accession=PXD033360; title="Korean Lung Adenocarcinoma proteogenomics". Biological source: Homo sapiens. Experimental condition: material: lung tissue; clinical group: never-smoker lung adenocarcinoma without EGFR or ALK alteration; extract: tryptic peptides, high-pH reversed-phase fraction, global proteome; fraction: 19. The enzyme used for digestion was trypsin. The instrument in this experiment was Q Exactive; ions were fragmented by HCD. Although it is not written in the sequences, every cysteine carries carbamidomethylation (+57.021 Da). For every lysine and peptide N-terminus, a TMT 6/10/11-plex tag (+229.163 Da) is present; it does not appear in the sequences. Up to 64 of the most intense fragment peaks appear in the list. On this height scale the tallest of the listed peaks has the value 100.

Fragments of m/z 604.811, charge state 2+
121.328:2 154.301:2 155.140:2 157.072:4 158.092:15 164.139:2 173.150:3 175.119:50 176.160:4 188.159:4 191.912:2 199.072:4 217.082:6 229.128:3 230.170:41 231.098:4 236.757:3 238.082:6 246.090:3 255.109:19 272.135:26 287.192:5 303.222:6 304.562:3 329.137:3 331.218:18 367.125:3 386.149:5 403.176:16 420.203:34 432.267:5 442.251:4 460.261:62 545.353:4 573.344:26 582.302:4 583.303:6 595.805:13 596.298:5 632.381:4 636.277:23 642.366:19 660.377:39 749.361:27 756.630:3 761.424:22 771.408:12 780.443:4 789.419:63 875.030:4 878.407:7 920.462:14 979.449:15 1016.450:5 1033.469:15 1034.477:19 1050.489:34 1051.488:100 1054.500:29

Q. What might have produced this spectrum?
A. TEISEMNR, near certain

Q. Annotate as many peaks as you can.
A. y1-NH3+ = 158.092, y1+ = 175.119, int. SE-H2O = 199.072, int. SE = 217.082, tag ion = 230.170, int. MN = 246.090, y2-NH3+ = 272.135, a1+ = 303.222, b1+ = 331.218, y3-NH3+ = 403.176, y3+ = 420.203, a2+ = 432.267, b2-H2O+ = 442.251, b2+ = 460.261, a3+ = 545.353, b3+ = 573.344, p-H2O++ = 595.805, p-NH3++ = 596.298, a4+ = 632.381, y5+ = 636.277, b4-H2O+ = 642.366, b4+ = 660.377, y6+ = 749.361, a5+ = 761.424, b5-H2O+ = 771.408, b5+ = 789.419, y7+ = 878.407, b6+ = 920.462

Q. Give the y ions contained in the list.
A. y1, y3, y5, y6 and y7.